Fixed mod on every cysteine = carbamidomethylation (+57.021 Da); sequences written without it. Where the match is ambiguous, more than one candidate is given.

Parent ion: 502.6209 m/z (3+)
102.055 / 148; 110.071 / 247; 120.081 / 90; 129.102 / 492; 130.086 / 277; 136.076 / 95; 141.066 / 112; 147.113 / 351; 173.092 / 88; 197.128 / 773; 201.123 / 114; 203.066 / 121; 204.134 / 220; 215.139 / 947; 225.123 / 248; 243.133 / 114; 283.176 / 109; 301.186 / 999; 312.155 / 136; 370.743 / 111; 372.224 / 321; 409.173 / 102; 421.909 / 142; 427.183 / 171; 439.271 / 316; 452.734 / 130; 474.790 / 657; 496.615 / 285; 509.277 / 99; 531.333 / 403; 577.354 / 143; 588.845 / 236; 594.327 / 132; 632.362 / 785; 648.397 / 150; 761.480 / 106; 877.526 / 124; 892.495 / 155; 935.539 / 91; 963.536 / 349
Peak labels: 147.113 y1 +K, 204.134 y2 +G, 301.186 y3 +P, 372.224 y4 +A, 370.743 y7^2 +RIV, 439.271 y8^2 +H, 474.790 y9^2 +A, 531.333 y10^2 +I, 588.845 y11^2 +D, 632.362 y12^2 +S, 421.909 y12^3, 243.133 b2 +EL, 129.102 y1-H2O, 130.086 y1-NH3, 283.176 y3-H2O, 225.123 b2-H2O, 312.155 b3-H2O, 427.183 b4-H2O, 452.734 b8-H2O^2, 509.277 b9-H2O^2, 594.327 b11-H2O^2, 102.055 a1, 215.139 a2, 496.615 prec-H2O^3, 201.123 int. LS, 203.066 int. SD, 110.071 imm H
Candidates, best first:
1) ELSDIAHRIVAPGK (prob. 99%)
PTMs: none
Formula: C66H112N20O20
Precursor error: +3.1 ppm
Intensity explained: 78%
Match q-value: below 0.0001
Protein match: Fructose-bisphosphate aldolase A (ALDOA, P04075)
Protein's organism: Homo sapiens
Residues whose order the peaks leave open: E1-L2, R8-V10

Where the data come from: Sample organism: Homo sapiens. Sarkosyl-insoluble pellets dissolved in hexafluoroisopropanol, dried, reduced/alkylated in urea, digested with Lys-C then trypsin, desalted on C18/Poros R3 stage tips; label-free LC-MS/MS on Q Exactive Plus Orbitrap. Experimental condition: material: brain; extract: sarkosyl-insoluble fraction; clinical group: Parkinson's disease; method: label-free LC-MS/MS, Q Exactive Plus. Digested with trypsin. The method of fragmentation was HCD.